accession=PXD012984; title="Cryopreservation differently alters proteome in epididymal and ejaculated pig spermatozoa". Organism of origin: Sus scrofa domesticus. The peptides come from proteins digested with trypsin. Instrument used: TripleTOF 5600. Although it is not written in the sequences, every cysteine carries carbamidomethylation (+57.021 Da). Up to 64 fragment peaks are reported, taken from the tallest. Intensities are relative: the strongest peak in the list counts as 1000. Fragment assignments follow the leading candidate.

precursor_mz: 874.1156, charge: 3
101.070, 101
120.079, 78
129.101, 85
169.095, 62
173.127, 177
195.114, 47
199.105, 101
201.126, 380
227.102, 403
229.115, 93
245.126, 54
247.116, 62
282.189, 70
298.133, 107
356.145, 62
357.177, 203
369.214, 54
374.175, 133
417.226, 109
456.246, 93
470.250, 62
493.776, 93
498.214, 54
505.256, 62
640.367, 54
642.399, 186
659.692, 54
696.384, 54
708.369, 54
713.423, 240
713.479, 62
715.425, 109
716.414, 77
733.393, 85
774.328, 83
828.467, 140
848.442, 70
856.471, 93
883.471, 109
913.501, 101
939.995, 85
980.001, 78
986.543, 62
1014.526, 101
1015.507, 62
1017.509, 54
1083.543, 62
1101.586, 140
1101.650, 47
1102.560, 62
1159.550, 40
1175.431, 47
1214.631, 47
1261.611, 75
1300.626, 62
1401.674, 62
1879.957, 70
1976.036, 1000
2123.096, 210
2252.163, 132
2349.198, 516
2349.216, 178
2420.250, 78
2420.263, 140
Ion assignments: 715.425 (y6+), 986.543 (y8+), 493.776 (y8++), 1101.586 (y9+), 939.995 (y16++), 1976.036 (y17+), 2123.096 (y18+), 2252.163 (y19+), 2349.198 (y20+), 2420.250 (y21+), 201.126 (b2+), 369.214 (b4+), 1300.626 (y11-NH3+), 1401.674 (y12-NH3+), 980.001 (y17-NH3++), 1214.631 (b22-H2O++), 173.127 (a2+), 227.102 (int(PE)), 374.175 (int(PEF)), 120.079 (immonium F)
Call: SLAPEFPLAYLTSEDRDIWAGLR (high, 90%)
Mods: none; Chemical formula: C120H182N30O36; Backbone bonds with an ion: 9 of 22; Stretches of unproven order: S1-L2, L8-E14, R16-D17, I18-R23